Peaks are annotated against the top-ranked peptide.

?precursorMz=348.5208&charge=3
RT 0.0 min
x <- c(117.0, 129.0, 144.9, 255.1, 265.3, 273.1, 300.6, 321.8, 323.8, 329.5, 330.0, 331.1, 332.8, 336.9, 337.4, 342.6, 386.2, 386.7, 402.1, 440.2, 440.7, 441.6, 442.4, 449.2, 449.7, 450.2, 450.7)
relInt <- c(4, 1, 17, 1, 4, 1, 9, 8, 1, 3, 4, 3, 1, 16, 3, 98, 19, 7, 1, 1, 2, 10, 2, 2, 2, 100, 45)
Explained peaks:
  265.3 y4 2+
  321.8 y5 2+ +L
  386.2 y6 2+ +E
  450.2 y7 2+ +Q
  300.6 y7 3+
  144.9 b2 +GS
  449.2 b8 2+
  117.0 a2
  441.6 y7-H2O 2+ or y7-NH3 2+
  342.6 p-H2O 3+
Candidate sequences:
1. GSQELPREK - high, 99%
Mods: none
Chemical formula: C43H74N14O16
Share of listed intensity explained: 74%
Bond coverage: 5 of 8
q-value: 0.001
Precursor neutral mass: 1042.541 Da

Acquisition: Sample: Homo sapiens. The study asks which serum proteins travel with IgA1 in circulating immune complexes in IgA nephropathy. Serum IgA1 from patients and healthy controls was purified and separated by size exclusion chromatography into three molecular forms: immune complexes, polymeric IgA1 and monomeric IgA1. Each form was proteolytically digested and its proteome profiled by LC-MS. Conditions of this sample: material: blood serum; extract: polymeric IgA1 fraction. Proteolysis was carried out with trypsin. Analysis was carried out on LTQ Orbitrap Velos. Expect fragment mass errors of up to 0.5 m/z.